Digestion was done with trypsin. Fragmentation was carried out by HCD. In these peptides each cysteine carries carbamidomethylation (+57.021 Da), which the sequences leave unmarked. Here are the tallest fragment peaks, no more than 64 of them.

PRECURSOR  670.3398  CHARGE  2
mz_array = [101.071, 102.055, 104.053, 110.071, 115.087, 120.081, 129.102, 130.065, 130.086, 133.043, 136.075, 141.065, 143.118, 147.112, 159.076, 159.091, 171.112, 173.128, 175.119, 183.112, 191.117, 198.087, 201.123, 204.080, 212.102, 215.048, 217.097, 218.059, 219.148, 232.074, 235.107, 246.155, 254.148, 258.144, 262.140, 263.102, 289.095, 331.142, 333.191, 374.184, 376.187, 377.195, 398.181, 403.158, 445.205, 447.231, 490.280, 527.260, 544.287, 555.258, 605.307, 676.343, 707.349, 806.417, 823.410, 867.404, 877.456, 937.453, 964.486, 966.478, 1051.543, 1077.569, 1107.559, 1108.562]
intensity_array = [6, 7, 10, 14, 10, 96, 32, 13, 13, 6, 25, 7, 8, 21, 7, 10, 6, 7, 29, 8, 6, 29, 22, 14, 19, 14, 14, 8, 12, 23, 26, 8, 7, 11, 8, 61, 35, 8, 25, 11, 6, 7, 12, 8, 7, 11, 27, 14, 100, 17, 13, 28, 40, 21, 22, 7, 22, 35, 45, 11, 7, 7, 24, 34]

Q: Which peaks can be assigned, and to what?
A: {"y1 +K": 147.11, "y2 +W": 333.19, "y3 +N": 447.23, "y4 +P": 544.29, "y5 +Y": 707.35, "y6 +V": 806.42, "y7 +A": 877.46, "y8 +S": 964.49, "y9 +I": 1077.57, "b2 +FD": 263.10, "b3 +I": 376.19, "y1-H2O": 129.10, "y1-NH3": 130.09, "y4-NH3": 527.26, "b4-H2O": 445.21, "a2": 235.11, "internal-SA-H2O": 141.07, "internal-AV-CO": 143.12, "internal-SA": 159.08, "internal-AV": 171.11, "internal-IS-CO": 173.13, "internal-IS-H2O": 183.11, "internal-IS": 201.12, "internal-PN": 212.10, "internal-SAV": 258.14, "internal-PNW": 398.18, "immonium F": 120.08, "immonium Y": 136.08, "immonium W": 159.09}

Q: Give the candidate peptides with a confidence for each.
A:
  FDISAVYPNWK (prob. 99%)

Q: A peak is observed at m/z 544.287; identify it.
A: At m/z 544.287: y4, corresponding to the last 4 residues (PNWK), charge 1+.

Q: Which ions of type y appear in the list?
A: y1, y2, y3, y4, y5, y6, y7, y8 and y9.

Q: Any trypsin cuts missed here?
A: None.